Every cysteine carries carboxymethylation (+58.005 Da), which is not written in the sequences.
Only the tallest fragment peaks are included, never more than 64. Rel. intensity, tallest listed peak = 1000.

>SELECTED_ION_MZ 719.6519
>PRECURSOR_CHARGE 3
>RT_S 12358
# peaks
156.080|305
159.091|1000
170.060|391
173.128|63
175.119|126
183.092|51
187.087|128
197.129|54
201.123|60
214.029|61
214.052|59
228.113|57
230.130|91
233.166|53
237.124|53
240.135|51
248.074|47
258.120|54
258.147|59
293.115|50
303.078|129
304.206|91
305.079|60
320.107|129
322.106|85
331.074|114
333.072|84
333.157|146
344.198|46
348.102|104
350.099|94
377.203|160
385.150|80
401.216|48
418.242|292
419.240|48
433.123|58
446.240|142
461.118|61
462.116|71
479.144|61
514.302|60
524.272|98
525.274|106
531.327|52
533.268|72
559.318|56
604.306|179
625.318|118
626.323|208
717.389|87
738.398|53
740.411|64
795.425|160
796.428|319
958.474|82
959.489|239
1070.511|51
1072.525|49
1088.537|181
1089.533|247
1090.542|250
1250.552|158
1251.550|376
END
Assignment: AWDGGLDHCSPGWLADGSVR
Est. probability: 0.90
Calculated monoisotopic mass: 2155.9382 Da
Precursor mass error: -2.0 ppm
Explained intensity: 23%
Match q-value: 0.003
Neutral mass: 2155.934 Da
Residues the ladder does not order: A1-W13, G17-V19
Annotated peaks: 175.119: y1 +R, 418.242: y4 +GSV, 533.268: y5 +D, 604.306: y6 +A, 717.389: y7 +L, 401.216: y4-NH3, 230.130: a2, 159.091: imm(W)

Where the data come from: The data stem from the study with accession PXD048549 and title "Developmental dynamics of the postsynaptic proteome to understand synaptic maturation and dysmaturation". The study covers Callithrix jacchus and Mus musculus. Sample details: health: normal; time: adult; extract: postsynaptic density fraction. Digestion: trypsin. The spectra come from Q Exactive HF-X, and fragmentation was by HCD.